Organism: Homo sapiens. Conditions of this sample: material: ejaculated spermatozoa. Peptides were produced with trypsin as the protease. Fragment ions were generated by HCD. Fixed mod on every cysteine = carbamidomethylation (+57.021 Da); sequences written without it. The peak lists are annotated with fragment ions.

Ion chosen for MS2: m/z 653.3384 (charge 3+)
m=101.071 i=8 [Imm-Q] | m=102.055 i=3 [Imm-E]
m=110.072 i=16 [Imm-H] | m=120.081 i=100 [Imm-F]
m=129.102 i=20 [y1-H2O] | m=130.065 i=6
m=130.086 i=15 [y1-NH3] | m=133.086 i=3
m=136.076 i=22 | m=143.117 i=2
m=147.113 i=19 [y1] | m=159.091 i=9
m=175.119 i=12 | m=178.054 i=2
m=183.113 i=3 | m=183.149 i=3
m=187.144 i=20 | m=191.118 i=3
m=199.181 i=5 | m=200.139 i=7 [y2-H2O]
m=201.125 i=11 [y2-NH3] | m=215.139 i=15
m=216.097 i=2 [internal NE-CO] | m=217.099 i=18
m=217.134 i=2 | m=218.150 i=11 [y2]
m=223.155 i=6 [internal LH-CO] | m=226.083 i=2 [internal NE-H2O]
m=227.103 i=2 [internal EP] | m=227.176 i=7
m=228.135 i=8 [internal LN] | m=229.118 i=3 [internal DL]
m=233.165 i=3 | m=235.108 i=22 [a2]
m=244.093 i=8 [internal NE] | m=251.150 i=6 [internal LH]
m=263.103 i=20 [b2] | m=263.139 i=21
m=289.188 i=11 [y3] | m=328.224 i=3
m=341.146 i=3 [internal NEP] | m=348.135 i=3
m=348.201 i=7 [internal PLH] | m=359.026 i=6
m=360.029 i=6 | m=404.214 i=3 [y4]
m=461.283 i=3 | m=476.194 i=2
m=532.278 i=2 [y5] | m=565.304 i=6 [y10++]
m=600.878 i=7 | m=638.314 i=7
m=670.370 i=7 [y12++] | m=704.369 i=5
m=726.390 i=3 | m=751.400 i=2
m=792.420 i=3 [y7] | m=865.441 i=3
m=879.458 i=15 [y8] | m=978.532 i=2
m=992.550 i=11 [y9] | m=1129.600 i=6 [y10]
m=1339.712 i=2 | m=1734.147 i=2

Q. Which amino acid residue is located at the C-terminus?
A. That is lysine (K).

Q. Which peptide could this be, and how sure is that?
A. {"FDLNEPLHLSFLQN(deam)AAK": 0.95}
Looks chimeric with: TLLLNIFQDTK [z=2] - 215.139 -> b2 | 328.224 -> b3 | 638.314 -> y5 | 751.400 -> y6 | 865.441 -> y7 | 978.532 -> y8